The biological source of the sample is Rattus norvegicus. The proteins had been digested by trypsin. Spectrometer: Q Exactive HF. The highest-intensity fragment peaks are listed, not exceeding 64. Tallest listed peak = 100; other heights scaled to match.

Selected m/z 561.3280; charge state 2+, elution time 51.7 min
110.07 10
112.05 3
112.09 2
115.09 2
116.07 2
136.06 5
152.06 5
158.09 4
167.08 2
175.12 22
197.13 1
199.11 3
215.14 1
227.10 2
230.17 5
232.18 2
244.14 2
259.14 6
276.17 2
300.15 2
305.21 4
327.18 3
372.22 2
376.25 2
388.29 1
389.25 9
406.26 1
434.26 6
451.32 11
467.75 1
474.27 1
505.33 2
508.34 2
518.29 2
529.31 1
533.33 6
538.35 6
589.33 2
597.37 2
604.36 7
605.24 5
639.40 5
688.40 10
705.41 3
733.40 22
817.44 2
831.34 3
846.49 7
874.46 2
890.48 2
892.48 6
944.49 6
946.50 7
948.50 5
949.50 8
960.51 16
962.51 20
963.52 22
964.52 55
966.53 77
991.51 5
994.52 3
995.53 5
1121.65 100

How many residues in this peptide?
Number of residues: 7.

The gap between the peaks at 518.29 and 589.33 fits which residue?
The gap is 71.04, which matches alanine (A), residue mass 71.04.

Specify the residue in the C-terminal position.
R (arginine).

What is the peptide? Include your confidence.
{"(tmtpro)-EVAELTR": "almost certain"}

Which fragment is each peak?
1121.65 [p], 733.40 [b4], 175.12 [y1], 688.40 [y6], 389.25 [y3], 846.49 [b5], 604.36 [b3], 259.14 [y2-NH3], 533.33 [b2], 434.26 [b1], 305.21 [cleaved tag], 158.09 [y1-NH3], 705.41 [a4], 112.09 [R-NH3 immonium], 372.22 [y3-NH3], 505.33 [a2], 276.17 [y2], 589.33 [y5], 300.15 [int. VAE], 518.29 [y4], 406.26 [a1]

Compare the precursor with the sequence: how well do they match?
The calculated m/z is 561.3279, so the error is +0.2 ppm.

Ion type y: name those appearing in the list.
y1, y2, y3, y4, y5 and y6.

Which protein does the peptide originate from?
Spectrin beta chain (Sptbn1, A6JQC5), residues 833 to 839.

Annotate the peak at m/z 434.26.
The ion b1 gives the peak at m/z 434.26; it corresponds to the first residue (E), charge 1+.